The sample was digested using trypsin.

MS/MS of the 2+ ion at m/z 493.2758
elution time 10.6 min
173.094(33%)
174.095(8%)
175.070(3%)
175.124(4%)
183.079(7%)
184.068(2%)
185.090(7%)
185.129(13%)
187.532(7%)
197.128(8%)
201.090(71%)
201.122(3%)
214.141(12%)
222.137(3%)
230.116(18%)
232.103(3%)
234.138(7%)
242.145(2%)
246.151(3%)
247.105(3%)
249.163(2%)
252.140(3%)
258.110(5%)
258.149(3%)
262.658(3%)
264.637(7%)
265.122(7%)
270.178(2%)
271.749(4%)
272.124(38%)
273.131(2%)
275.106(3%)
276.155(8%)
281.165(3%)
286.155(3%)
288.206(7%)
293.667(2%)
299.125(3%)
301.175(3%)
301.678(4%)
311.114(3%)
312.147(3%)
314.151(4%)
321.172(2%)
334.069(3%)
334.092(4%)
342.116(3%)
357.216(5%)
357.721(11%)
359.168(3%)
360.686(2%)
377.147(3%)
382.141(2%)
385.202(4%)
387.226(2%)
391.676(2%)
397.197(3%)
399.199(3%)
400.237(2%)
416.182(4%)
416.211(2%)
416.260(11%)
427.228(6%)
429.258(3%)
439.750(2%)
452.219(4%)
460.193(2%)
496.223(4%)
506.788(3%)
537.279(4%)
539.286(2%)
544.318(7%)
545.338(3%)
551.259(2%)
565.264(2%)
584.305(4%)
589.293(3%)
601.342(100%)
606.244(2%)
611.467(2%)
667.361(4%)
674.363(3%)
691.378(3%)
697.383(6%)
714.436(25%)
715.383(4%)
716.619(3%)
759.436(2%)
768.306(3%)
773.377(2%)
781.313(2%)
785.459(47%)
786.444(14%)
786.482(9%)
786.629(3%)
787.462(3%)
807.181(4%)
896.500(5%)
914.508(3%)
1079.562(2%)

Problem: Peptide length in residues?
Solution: 9 residues long.

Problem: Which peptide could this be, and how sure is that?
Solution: AEALGQQLR (0.99)

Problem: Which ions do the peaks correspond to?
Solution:
  288.21 y2
  416.26 y3
  544.32 y4
  601.34 y5
  301.18 y5^2
  714.44 y6
  357.72 y6^2
  785.46 y7
  914.51 y8
  201.09 b2
  272.12 b3
  385.20 b4
  584.31 y5-17
  896.50 y8-18
  183.08 b2-18
  173.09 a2
  357.22 a4
  185.13 AL internal
  427.23 LGQQ internal
  174.10 a2 isotope

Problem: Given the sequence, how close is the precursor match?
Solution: The m/z should be 493.2749 in theory, so the error is +1.8 ppm.

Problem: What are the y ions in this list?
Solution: y2, y3, y4, y5, y6, y7 and y8.

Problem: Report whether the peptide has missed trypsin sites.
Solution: There are none.